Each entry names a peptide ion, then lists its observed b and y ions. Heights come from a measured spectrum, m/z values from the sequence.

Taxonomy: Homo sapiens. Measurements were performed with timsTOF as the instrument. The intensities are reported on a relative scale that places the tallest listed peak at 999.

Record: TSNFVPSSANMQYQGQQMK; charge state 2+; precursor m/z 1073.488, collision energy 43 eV
* 450.198 : 599 [b4]
* 549.267 : 999 [b5]
* 591.292 : 670 [y5]
* 646.320 : 564 [b6]
* 719.350 : 259 [y6]
* 882.414 : 135 [y7]
* 1010.472 : 311 [y8]
* 1255.556 : 341 [y10]
* 1326.593 : 217 [y11]
* 1427.626 : 194 [b13]
* 1597.710 : 576 [y14]

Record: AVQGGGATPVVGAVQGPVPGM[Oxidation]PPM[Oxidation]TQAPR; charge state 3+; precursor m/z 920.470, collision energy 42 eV
* 299.171 : 477 [b3]
* 457.232 : 999 [y8 2+]
* 530.749 : 427 [y9 2+]
* 541.273 : 605 [b7]
* 607.786 : 549 [y11 2+]
* 642.321 : 161 [b8]
* 734.358 : 466 [y14 2+]
* 798.387 : 500 [y15 2+]
* 816.403 : 289 [y7]
* 838.442 : 355 [b10]
* 913.456 : 289 [y8]
* 937.510 : 322 [b11]
* 1059.545 : 677 [y21 2+]
* 1065.569 : 200 [b13]
* 1214.566 : 383 [y11]
* 1292.696 : 233 [b15]
* 1349.717 : 272 [b16]
* 1410.687 : 289 [y13]
* 1467.708 : 255 [y14]

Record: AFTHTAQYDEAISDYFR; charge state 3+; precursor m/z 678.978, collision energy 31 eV
* 315.156 : 51 [b6 2+]
* 322.187 : 75 [y2]
* 344.158 : 80 [y5 2+]
* 379.185 : 32 [b7 2+]
* 400.701 : 73 [y6 2+]
* 436.219 : 58 [y7 2+]
* 457.219 : 44 [b4]
* 460.717 : 62 [b8 2+]
* 485.251 : 190 [y3]
* 518.230 : 220 [b9 2+]
* 558.254 : 51 [y9 2+]
* 558.267 : 51 [b5]
* 582.751 : 318 [b10 2+]
* 600.278 : 223 [y4]
* 618.270 : 221 [b11 2+]
* 629.304 : 86 [b6]
* 639.786 : 86 [y10 2+]
* 674.812 : 57 [b12 2+]
* 687.310 : 999 [y5]
* 718.328 : 72 [b13 2+]
* 739.333 : 95 [y12 2+]
* 757.363 : 341 [b7]
* 800.394 : 280 [y6]
* 857.373 : 82 [b15 2+]
* 858.387 : 55 [y14 2+]
* 871.431 : 244 [y7]
* 908.910 : 57 [y15 2+]
* 920.426 : 64 [b8]
* 982.445 : 54 [y16 2+]
* 1000.473 : 43 [y8]
* 1035.453 : 145 [b9]
* 1115.500 : 87 [y9]
* 1164.496 : 35 [b10]
* 1235.533 : 158 [b11]
* 1278.564 : 43 [y10]
* 1348.617 : 21 [b12]

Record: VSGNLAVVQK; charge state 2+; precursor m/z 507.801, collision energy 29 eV
* 244.129 : 285 [b3]
* 275.171 : 116 [y2]
* 358.172 : 110 [b4]
* 374.240 : 999 [y3]
* 471.256 : 404 [b5]
* 473.308 : 510 [y4]
* 542.293 : 204 [b6]
* 544.345 : 867 [y5]
* 641.362 : 160 [b7]
* 657.429 : 229 [y6]
* 740.430 : 169 [b8]
* 771.472 : 279 [y7]
* 828.494 : 964 [y8]
* 915.526 : 764 [y9]

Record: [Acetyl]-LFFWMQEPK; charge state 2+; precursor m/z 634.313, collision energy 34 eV
* 244.166 : 309 [y2]
* 303.170 : 505 [b2]
* 373.208 : 209 [y3]
* 450.239 : 666 [b3]
* 501.267 : 369 [y4]
* 632.307 : 999 [y5]
* 636.318 : 369 [b4]
* 818.387 : 209 [y6]
* 895.417 : 140 [b6]
* 965.455 : 831 [y7]
* 1024.460 : 209 [b7]
* 1112.523 : 401 [y8]

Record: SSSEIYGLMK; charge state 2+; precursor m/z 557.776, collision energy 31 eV
* 278.153 : 267 [y2]
* 391.146 : 199 [b4]
* 448.259 : 220 [y4]
* 504.230 : 191 [b5]
* 611.322 : 430 [y5]
* 667.293 : 193 [b6]
* 724.406 : 999 [y6]
* 837.399 : 101 [b8]
* 853.449 : 272 [y7]
* 940.481 : 150 [y8]
* 968.439 : 147 [b9]
* 1027.513 : 90 [y9]

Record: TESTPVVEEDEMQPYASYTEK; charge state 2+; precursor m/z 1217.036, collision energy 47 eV
* 419.177 : 432 [b4]
* 615.298 : 548 [b6]
* 627.298 : 606 [y5]
* 698.336 : 419 [y6]
* 958.452 : 316 [y8]
* 972.452 : 361 [b9]
* 1086.510 : 380 [y9]
* 1217.551 : 999 [y10]
* 1347.562 : 702 [b12]
* 1590.663 : 541 [y13]

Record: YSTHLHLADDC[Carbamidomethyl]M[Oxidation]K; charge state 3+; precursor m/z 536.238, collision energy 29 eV
* 352.150 : 999 [b3]
* 454.179 : 489 [y3]
* 489.209 : 308 [b4]
* 559.752 : 659 [y9 2+]
* 628.282 : 903 [y10 2+]
* 657.283 : 510 [b11 2+]
* 678.805 : 595 [y11 2+]
* 684.233 : 531 [y5]
* 722.321 : 935 [y12 2+]
* 739.352 : 903 [b6]
* 755.270 : 446 [y6]
* 868.354 : 829 [y7]
* 1005.413 : 670 [y8]

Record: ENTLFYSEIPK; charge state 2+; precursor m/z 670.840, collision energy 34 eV
* 244.093 : 211 [b2]
* 244.166 : 559 [y2]
* 345.140 : 720 [b3]
* 357.250 : 602 [y3]
* 458.225 : 403 [b4]
* 486.292 : 999 [y4]
* 573.324 : 453 [y5]
* 736.388 : 707 [y6]
* 883.456 : 192 [y7]
* 984.431 : 292 [b8]
* 996.540 : 192 [y8]
* 1097.588 : 168 [y9]

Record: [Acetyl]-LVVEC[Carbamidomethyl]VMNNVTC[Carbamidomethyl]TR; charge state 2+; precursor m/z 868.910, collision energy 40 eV
* 255.170 : 600 [b2]
* 276.167 : 234 [y2]
* 354.239 : 315 [b3]
* 436.197 : 267 [y3]
* 483.281 : 391 [b4]
* 537.245 : 999 [y4]
* 636.313 : 205 [y5]
* 643.312 : 721 [b5]
* 742.380 : 220 [b6]
* 750.356 : 326 [y6]
* 864.399 : 527 [y7]
* 873.421 : 355 [b7]
* 995.440 : 743 [y8]
* 1094.508 : 461 [y9]
* 1101.507 : 238 [b9]
* 1200.575 : 380 [b10]
* 1254.539 : 168 [y10]
* 1383.581 : 271 [y11]
* 1482.650 : 230 [y12]
* 1581.718 : 245 [y13]